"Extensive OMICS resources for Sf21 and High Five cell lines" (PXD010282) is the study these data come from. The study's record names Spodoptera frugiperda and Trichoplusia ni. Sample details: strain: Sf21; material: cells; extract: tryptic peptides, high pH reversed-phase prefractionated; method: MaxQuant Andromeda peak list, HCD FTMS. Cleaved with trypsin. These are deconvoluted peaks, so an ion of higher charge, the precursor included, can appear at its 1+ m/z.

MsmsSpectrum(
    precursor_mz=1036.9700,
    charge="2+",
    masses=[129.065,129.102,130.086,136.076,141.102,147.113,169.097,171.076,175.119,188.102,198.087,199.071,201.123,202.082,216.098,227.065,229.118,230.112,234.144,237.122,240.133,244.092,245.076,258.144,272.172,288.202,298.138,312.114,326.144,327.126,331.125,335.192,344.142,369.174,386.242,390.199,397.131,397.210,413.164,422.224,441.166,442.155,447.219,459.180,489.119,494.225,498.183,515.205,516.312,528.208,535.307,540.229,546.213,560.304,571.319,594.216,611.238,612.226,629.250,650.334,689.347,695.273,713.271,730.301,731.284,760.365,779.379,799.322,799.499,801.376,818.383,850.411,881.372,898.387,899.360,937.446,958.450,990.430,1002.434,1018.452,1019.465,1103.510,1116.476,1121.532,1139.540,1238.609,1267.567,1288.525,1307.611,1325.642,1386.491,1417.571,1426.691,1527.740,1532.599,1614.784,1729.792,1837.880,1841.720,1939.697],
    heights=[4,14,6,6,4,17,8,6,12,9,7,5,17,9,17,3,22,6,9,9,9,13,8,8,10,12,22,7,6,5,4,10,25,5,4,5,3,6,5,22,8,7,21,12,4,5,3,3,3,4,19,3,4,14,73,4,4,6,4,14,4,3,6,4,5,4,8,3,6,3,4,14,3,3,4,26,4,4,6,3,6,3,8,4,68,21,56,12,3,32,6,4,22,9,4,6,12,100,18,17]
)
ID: NTQDSTTSVTTSAEDLSTSK
Assignment confidence: very likely, 90%
Mods: none | Molecular formula: C81H137N23O40 | Calculated mass: 2071.9393 Da | Matched intensity: 38% | Protein's organism: Spodoptera frugiperda | Measured neutral mass: 2071.925 Da | Order not shown by the fragments: N1-T2
Ion assignments:
* 129.102 = y1-H2O
* 130.086 = y1-NH3
* 147.113 = y1
* 188.102 = a2
* 198.087 = b2-H2O
* 199.071 = b2-NH3
* 216.098 = b2
* 234.144 = y2
* 326.144 = b3-H2O
* 327.126 = b3-NH3
* 331.125 = internal QDS
* 335.192 = y3
* 422.224 = y4
* 442.155 = b4-NH3
* 459.180 = b4
* 528.208 = b5-H2O
* 535.307 = y5
* 546.213 = b5
* 629.250 = b6-H2O
* 650.334 = y6
* 730.301 = b7-H2O
* 731.284 = b7-NH3
* 779.379 = y7
* 850.411 = y8
* 937.446 = y9
* 1121.532 = y11-H2O
* 1139.540 = y11
* 1238.609 = y12
* 1325.642 = y13
* 1426.691 = y14
* 1527.740 = y15
* 1614.784 = y16
* 1729.792 = y17